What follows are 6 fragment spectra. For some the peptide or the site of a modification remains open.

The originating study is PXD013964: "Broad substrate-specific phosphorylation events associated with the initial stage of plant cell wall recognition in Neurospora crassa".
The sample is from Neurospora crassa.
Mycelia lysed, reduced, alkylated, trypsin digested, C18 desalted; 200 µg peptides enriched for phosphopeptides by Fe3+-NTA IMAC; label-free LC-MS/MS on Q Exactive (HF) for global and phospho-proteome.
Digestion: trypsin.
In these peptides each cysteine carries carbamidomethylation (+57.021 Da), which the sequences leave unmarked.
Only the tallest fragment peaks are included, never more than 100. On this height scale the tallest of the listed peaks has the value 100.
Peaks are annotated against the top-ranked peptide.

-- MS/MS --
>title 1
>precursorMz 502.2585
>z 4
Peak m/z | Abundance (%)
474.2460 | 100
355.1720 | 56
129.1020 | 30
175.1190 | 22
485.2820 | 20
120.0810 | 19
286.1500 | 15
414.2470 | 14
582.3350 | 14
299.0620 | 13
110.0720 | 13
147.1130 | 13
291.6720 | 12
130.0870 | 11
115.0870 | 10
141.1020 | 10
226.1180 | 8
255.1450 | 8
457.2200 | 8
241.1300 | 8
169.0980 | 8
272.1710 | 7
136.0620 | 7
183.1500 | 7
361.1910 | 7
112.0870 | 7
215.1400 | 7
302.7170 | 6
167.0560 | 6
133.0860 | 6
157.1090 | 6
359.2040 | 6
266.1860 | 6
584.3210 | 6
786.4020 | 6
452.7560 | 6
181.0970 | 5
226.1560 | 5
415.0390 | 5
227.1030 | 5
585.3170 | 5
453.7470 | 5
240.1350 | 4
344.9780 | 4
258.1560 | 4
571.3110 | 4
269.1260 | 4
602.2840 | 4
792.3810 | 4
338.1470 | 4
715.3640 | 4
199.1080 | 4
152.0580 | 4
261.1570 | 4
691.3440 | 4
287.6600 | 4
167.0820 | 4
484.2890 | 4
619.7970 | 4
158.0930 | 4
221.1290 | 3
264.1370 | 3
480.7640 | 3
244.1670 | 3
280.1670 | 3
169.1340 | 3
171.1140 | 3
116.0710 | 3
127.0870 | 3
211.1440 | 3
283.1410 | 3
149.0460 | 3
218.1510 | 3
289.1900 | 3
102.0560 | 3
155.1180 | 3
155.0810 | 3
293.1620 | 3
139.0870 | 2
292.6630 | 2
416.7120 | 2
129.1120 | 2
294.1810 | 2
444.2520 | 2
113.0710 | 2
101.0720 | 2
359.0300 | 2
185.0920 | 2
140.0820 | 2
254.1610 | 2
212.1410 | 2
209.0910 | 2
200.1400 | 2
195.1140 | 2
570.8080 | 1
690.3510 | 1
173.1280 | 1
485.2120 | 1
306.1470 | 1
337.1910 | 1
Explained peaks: 175.1190 [y1 +R], 272.1710 [y2 +P], 414.2470 [y4 +AA], 485.2820 [y5 +A], 582.3350 [y6 +P], 291.6720 [y6 2+], 226.1560 [b2 +KP], 293.1620 [b8 3+], 157.1090 [y1-H2O], 158.0930 [y1-NH3], 254.1610 [y2-H2O], 255.1450 [y2-NH3], 337.1910 [b3-H2O], 169.0980 [b3-H2O 2+], 480.7640 [b9-H3PO4 2+], 619.7970 [b11-H2O 2+], 102.0560 [imm(E)], 112.0870 [imm(R-NH3)], 129.1120 [imm(R)]
Proposed sequence: KPEEPKAPT(+79.97)PTPAPAAAPR, favoured; KPEEPKAPTPT(+79.97)PAPAAAPR, outside chance

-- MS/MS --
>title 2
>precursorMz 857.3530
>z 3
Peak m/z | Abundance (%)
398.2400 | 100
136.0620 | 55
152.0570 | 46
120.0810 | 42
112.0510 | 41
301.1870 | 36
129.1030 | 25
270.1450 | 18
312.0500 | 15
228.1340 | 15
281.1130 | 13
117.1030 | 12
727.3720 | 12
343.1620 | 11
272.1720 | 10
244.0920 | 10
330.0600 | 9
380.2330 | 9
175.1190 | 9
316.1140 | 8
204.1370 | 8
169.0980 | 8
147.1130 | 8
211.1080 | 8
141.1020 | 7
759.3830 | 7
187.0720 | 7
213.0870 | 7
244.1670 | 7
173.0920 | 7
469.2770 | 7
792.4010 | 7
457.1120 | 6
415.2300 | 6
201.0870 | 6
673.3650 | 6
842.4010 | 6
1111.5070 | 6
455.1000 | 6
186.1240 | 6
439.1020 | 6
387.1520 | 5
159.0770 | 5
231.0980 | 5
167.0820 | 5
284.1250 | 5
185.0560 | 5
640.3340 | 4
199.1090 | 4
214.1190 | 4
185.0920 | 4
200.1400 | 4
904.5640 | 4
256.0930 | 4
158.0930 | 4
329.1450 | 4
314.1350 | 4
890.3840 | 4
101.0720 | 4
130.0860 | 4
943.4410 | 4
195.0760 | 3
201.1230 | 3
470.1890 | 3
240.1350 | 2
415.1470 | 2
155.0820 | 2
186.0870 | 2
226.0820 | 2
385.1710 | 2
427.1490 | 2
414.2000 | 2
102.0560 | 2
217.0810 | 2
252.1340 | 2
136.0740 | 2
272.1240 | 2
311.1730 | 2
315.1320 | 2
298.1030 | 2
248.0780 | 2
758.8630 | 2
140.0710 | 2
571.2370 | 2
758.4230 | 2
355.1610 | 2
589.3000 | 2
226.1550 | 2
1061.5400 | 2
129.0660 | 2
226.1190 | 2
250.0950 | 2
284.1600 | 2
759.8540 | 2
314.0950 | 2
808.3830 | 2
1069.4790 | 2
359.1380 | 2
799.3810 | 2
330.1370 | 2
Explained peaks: 147.1130 [y1 +K], 204.1370 [y2 +G], 301.1870 [y3 +P], 398.2400 [y4 +P], 469.2770 [y5 +A], 640.3340 [y7 +GN], 727.3720 [y8 +S], 842.4010 [y9 +D], 943.4410 [y10 +T], 228.1340 [b2 +VQ], 343.1620 [b3 +D], 414.2000 [b4 +A], 129.1030 [y1-H2O], 130.0860 [y1-NH3], 186.1240 [y2-H2O], 284.1600 [y3-NH3], 211.1080 [b2-NH3], 200.1400 [a2], 252.1340 [internal PPG], 272.1240 [internal AEA], 298.1030 [internal DAE-H2O], 315.1320 [internal QDA], 316.1140 [internal DAE], 387.1520 [internal DAEA], 101.0720 [imm(Q)], 102.0560 [imm(E)]
Proposed sequence: VQDAEATETVS(+79.97)DADDTDSGNAPPGK, uncertain; VQDAEATETVSDADDT(+79.97)DSGNAPPGK, outside chance; VQDAEATET(+79.97)VSDADDTDSGNAPPGK, outside chance; VQDAEAT(+79.97)ETVSDADDTDSGNAPPGK, outside chance

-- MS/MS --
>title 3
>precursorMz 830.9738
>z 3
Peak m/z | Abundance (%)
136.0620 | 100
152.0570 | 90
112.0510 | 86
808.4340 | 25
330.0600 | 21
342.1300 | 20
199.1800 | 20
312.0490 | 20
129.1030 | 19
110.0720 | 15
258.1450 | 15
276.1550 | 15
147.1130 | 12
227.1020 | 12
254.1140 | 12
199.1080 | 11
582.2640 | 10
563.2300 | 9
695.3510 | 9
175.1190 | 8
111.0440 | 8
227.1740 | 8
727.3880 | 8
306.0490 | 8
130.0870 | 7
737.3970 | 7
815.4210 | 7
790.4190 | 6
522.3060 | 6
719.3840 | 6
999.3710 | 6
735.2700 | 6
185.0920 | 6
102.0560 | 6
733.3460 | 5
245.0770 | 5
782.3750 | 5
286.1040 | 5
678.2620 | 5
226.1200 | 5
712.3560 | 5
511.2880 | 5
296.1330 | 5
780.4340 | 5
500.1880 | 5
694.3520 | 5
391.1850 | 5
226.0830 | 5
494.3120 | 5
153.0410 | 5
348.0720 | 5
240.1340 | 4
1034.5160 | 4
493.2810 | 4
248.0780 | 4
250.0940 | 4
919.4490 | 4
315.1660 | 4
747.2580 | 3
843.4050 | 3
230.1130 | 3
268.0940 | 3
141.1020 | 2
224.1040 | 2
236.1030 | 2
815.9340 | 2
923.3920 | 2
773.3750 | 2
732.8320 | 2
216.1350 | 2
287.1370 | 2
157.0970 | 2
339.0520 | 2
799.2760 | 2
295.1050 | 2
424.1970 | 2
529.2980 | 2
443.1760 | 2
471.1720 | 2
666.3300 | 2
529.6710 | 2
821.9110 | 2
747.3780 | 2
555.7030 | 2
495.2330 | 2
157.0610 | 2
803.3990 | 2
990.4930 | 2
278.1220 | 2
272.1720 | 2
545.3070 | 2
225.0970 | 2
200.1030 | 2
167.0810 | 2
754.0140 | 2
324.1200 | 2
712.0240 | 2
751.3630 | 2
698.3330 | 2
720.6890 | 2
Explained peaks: 147.1130 [y1 +K], 276.1550 [y2 +E], 391.1850 [y3 +D], 563.2300 [y5 +GD], 678.2620 [y6 +D], 227.1740 [b2 +LL], 522.3060 [b5 +SAH], 737.3970 [b7 +SQ], 808.4340 [b8 +A], 1034.5160 [b10 +PE], 129.1030 [y1-H2O], 130.0870 [y1-NH3], 258.1450 [y2-H2O], 529.6710 [y10-H3PO4 2+], 720.6890 [y13-NH3 2+], 719.3840 [b7-H2O], 790.4190 [b8-H2O], 199.1800 [a2], 494.3120 [a5], 780.4340 [a8], 287.1370 [internal SQA], 324.1200 [internal PED-H2O], 342.1300 [internal PED], 424.1970 [internal AHSQ], 471.1720 [internal PEDE], 102.0560 [imm(E)], 110.0720 [imm(H)]
Proposed sequence: LLSAHSQAPEDEGGS(+79.97)S(+79.97)SDGDDEK, uncertain; LLSAHSQAPEDEGGS(+79.97)SS(+79.97)DGDDEK, outside chance; LLSAHSQAPEDEGGSS(+79.97)S(+79.97)DGDDEK, outside chance

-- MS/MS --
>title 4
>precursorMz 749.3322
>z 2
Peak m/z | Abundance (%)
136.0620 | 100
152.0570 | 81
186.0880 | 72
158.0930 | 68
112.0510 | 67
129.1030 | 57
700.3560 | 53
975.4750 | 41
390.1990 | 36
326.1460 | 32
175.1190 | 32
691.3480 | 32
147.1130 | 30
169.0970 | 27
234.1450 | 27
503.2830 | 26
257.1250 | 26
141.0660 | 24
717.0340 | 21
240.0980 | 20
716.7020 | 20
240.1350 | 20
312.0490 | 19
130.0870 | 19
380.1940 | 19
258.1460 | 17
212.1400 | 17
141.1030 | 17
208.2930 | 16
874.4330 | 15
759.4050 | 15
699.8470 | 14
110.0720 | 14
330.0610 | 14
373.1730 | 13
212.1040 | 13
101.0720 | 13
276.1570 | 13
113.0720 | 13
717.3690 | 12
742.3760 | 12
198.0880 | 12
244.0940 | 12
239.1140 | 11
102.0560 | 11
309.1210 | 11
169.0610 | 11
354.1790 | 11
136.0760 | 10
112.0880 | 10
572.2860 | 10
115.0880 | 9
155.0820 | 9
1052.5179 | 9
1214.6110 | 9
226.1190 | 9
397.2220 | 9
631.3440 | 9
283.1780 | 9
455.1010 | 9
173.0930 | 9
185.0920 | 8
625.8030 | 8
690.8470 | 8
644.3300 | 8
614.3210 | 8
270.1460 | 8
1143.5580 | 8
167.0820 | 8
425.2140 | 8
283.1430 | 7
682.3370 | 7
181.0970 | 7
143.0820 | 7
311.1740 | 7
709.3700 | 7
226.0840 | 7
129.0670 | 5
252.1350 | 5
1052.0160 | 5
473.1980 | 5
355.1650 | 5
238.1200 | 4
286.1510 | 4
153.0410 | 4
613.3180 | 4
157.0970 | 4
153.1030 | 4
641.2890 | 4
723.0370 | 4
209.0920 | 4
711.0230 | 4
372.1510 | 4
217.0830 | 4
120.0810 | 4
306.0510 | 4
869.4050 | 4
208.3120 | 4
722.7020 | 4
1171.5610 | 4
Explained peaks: 147.1130 [y1 +K], 276.1570 [y2 +E], 390.1990 [y3 +N], 503.2830 [y4 +L], 631.3440 [y5 +Q], 759.4050 [y6 +Q], 874.4330 [y7 +D], 975.4750 [y8 +T], 186.0880 [b2 +NA], 257.1250 [b3 +A], 129.1030 [y1-H2O], 130.0870 [y1-NH3], 258.1460 [y2-H2O], 373.1730 [y3-NH3], 614.3210 [y5-NH3], 742.3760 [y6-NH3], 1143.5580 [y10-H3PO4], 572.2860 [y10-H3PO4 2+], 1214.6110 [y11-H3PO4], 169.0610 [b2-NH3], 239.1140 [b3-H2O], 240.0980 [b3-NH3], 326.1460 [b4-H3PO4], 425.2140 [b5-H3PO4], 641.2890 [b7-H3PO4], 158.0930 [a2], 372.1510 [internal DQQ], 473.1980 [internal TDQQ], 101.0720 [imm(Q)], 102.0560 [imm(E)]
Proposed sequence: NAAS(+79.97)VTDQQLNEK, secure
Modified residues: phosphorylation on S4; Matched intensity: 39%

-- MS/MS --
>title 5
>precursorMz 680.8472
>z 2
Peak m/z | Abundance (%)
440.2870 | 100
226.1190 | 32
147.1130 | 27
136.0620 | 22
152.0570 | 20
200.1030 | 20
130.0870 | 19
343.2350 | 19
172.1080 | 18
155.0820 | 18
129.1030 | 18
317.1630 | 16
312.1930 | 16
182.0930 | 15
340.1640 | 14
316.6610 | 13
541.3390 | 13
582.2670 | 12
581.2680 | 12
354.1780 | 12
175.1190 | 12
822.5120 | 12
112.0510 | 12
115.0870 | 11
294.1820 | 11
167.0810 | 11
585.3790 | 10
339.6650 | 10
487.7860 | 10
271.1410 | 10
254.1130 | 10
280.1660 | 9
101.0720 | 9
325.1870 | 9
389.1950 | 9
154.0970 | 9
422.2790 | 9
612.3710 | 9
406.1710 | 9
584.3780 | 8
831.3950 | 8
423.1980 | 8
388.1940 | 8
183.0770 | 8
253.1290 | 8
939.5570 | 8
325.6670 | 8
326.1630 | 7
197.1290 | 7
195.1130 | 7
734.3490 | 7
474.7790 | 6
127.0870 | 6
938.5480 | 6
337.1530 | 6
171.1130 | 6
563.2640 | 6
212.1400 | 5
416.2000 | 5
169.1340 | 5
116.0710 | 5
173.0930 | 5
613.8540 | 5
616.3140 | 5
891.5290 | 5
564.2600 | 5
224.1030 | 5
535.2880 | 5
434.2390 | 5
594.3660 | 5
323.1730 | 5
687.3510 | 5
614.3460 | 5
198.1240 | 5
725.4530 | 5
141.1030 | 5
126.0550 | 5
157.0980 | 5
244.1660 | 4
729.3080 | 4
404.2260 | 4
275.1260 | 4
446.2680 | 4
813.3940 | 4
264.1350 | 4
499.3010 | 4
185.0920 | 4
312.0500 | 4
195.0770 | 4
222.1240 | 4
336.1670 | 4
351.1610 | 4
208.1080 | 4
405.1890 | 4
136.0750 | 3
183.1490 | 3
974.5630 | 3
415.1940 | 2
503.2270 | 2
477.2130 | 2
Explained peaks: 147.1130 [y1 +K], 343.2350 [y3 +PV], 440.2870 [y4 +P], 541.3390 [y5 +T], 612.3710 [y6 +A], 725.4530 [y7 +L], 822.5120 [y8 +P], 200.1030 [b2 +QA], 271.1410 [b3 +A], 129.1030 [y1-H2O], 130.0870 [y1-NH3], 422.2790 [y4-H2O], 594.3660 [y6-H2O], 891.5290 [y9-H3PO4], 446.2680 [y9-H3PO4 2+], 182.0930 [b2-H2O], 183.0770 [b2-NH3], 253.1290 [b3-H2O], 254.1130 [b3-NH3], 354.1780 [b4-H2O], 101.0720 [a1], 172.1080 [a2], 294.1820 [internal PPV]
Proposed sequence: QAATS(+79.97)PLATPPVK, secure
Modified residues: phosphorylation on S5; Matched intensity: 39%

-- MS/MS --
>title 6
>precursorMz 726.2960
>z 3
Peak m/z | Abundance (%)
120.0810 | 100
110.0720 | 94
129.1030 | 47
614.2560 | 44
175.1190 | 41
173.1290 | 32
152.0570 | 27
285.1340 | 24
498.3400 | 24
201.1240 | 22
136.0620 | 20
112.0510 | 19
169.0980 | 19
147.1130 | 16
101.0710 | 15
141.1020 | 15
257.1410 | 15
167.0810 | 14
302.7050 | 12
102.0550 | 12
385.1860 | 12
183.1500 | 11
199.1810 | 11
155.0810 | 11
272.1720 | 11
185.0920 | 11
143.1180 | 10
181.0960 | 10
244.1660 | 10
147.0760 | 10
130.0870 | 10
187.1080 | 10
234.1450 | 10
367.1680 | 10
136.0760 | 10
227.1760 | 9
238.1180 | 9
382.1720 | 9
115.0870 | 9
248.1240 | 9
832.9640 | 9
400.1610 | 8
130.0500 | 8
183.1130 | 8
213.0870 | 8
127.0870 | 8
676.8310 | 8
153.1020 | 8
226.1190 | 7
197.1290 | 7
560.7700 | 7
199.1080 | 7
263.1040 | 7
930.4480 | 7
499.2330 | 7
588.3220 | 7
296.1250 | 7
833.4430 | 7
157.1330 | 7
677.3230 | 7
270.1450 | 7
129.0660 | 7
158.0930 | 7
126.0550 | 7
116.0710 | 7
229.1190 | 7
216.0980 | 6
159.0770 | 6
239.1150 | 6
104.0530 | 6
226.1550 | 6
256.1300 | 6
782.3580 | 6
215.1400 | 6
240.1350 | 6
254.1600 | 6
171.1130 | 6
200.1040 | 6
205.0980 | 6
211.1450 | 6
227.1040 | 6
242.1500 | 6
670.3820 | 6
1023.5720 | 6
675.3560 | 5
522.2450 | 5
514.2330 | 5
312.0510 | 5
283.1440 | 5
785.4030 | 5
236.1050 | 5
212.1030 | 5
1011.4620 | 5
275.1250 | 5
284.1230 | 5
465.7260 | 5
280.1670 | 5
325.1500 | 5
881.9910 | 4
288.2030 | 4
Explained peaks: 147.0760 [y1 +Q], 248.1240 [y2 +T], 385.1860 [y3 +H], 522.2450 [y4 +H], 285.1340 [b2 +HF], 400.1610 [b3 +D], 499.2330 [b4 +V], 614.2560 [b5 +D], 782.3580 [b7 +PA], 129.0660 [y1-H2O], 130.0500 [y1-NH3], 367.1680 [y3-H2O], 930.4480 [y8-H3PO4], 465.7260 [y8-H3PO4 2+], 257.1410 [a2], 238.1180 [internal PAS-H2O], 256.1300 [internal PAS], 284.1230 [internal DPA], 101.0710 [imm(Q)], 102.0550 [imm(E)], 110.0720 [imm(H)], 120.0810 [imm(F)]
Proposed sequence: HFDVDPASLS(+79.97)PES(+79.97)IHHTQ, favoured; HFDVDPAS(+79.97)LSPES(+79.97)IHHTQ, outside chance; HFDVDPAS(+79.97)LS(+79.97)PESIHHTQ, outside chance